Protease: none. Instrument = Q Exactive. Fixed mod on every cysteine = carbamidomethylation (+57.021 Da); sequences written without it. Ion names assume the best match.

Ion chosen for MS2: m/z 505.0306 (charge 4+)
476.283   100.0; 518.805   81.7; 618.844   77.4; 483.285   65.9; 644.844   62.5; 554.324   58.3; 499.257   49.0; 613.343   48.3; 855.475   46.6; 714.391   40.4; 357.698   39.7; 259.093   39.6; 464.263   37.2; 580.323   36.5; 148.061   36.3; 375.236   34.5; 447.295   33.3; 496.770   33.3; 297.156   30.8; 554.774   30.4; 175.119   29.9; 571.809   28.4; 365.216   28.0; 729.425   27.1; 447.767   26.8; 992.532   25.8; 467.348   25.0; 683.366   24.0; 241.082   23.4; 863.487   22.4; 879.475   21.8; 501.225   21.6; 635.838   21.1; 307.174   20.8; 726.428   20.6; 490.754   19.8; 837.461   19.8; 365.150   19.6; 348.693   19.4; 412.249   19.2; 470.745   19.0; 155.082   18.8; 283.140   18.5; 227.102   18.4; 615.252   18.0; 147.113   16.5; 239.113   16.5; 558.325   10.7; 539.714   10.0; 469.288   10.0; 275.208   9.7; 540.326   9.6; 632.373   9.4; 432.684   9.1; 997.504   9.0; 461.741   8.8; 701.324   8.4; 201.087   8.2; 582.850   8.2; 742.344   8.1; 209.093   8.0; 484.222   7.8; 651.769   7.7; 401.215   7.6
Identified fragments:
| m/z | ion |
|---|---|
| 147.113 | y1 +K |
| 275.208 | y2 +K |
| 447.295 | y4 +AT |
| 632.373 | y6 +GQ |
| 729.425 | y7 +P |
| 365.216 | y7++ |
| 227.102 | b2 +EP |
| 855.475 | b7 |
| 992.532 | b8 +H |
| 496.770 | b8++ |
| 644.844 | b11++ +PAQ |
| 558.325 | y5-NH3 |
| 209.093 | b2-H2O |
| 464.263 | b4-H2O |
| 837.461 | b7-H2O |
| 571.809 | b10-H2O++ |
| 635.838 | b11-H2O++ |
| 283.140 | internal QPG |
| 297.156 | internal PAQ |
| 726.428 | internal PRVLPY |
Putative peptide: EPRVLPYHPAQPGQATKK (confidence 0.90)
Modified residues: none; Molecular formula: C91H145N27O25; Theoretical neutral mass: 2016.0905 Da; Share of listed intensity explained: 29%; Bonds covered: 8 of 17; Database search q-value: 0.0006; Protein match: Chondroitin sulfate synthase 2 (Chpf, Q6IQX7); Protein positions: 85-102; Taxon: Mus musculus; Observed mass: 2016.093 Da